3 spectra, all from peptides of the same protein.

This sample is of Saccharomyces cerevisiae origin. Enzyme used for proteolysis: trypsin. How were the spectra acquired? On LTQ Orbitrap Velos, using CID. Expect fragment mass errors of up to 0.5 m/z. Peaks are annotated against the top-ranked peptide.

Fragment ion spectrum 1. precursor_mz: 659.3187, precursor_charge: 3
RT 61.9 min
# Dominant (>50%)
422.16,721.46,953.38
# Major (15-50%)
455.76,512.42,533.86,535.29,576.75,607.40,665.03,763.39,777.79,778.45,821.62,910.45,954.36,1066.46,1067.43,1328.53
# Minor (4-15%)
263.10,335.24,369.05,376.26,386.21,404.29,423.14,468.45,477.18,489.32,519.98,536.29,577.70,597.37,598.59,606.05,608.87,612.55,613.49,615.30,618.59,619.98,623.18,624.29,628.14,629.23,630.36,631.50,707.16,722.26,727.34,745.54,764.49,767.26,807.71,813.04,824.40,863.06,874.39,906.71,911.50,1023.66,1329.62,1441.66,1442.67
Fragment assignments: y3 = 335.24; b3-H2O = 369.05; y4-H2O = 404.29; y4 = 422.16; y4 isotope = 423.14; y8 2+ = 455.76; b8 2+ = 477.18; y9 2+ = 512.42; b9 2+ = 533.86; y5 = 535.29; y5 isotope = 536.29; y10 2+ = 576.75; b10 2+ = 607.40; b11 2+ = 665.03; b12 2+ = 721.46; y13 2+ = 727.34; y7 = 763.39; y7 isotope = 764.49; b6 = 767.26; b13 2+ = 777.79; b14 2+ = 821.62; b7 = 824.40; b15-H2O 2+ = 863.06; y8 = 910.45; y8 isotope = 911.50; b8 = 953.38; b8 isotope = 954.36; y9 = 1023.66; b9 = 1066.46; b9 isotope = 1067.43; b11 = 1328.53; b11 isotope = 1329.62; b12 = 1441.66; b12 isotope = 1442.67
Proposed sequence: (pyro)-QQFHNEGEIFDILSTSK
Confidence in the match: 0.99

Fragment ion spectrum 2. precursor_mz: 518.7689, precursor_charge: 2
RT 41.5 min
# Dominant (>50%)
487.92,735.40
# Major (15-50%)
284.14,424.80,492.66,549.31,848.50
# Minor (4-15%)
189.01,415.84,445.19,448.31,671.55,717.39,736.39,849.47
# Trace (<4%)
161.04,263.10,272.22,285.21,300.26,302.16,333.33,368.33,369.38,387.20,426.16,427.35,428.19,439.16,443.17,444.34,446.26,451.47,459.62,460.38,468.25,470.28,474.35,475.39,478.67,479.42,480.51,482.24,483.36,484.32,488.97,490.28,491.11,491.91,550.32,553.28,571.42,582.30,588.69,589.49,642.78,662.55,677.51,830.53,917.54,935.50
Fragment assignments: a2 = 161.04; b2 = 189.01; b3-H2O = 284.14; b3 = 302.16; y3 = 333.33; y7-H2O 2+ = 415.84; y7 2+ = 424.80; y4 = 448.31; b4-H2O = 470.28; y5 = 549.31; y5 isotope = 550.32; b5-H2O = 571.42; y6-H2O = 717.39; y6 = 735.40; y6 isotope = 736.39; y7 = 848.50; y7 isotope = 849.47; y8 = 935.50
Proposed sequence: TSIWTDSVK
Confidence in the match: 0.99

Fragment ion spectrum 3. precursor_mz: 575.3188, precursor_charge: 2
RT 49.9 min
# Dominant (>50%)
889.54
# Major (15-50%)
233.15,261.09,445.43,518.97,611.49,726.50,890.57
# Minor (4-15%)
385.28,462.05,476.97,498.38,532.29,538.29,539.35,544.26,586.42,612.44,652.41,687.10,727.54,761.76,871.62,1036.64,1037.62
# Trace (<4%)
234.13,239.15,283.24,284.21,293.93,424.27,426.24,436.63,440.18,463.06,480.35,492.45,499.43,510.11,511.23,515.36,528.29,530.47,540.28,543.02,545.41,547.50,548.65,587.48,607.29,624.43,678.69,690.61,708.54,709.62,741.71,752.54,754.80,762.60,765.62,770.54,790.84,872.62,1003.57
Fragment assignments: a2 = 233.15; b2 = 261.09; y2 = 284.21; y3 = 385.28; b3 = 424.27; y7 2+ = 445.43; y4-H2O = 480.35; y4 = 498.38; y4 isotope = 499.43; y8 2+ = 518.97; b4 = 539.35; b4 isotope = 540.28; y5 = 611.49; y5 isotope = 612.44; a5 = 624.43; b5 = 652.41; y6-H2O = 708.54; y6 = 726.50; y6 isotope = 727.54; b6 = 765.62; y7-H2O = 871.62; y7-H2O isotope = 872.62; y7 = 889.54; y7 isotope = 890.57; b8 = 1003.57; y8 = 1036.64; y8 isotope = 1037.62
Proposed sequence: IFYDLLTHK
Confidence in the match: 0.99

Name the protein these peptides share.
Rho-GTPase-activating protein RGD2 (RGD2, P43556).

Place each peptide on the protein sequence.
TSIWTDSVK (513-521), QQFHNEGEIFDILSTSK (535-551), IFYDLLTHK (692-700).

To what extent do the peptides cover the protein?
The coverage comes to 35 of 714 residues, or 5%.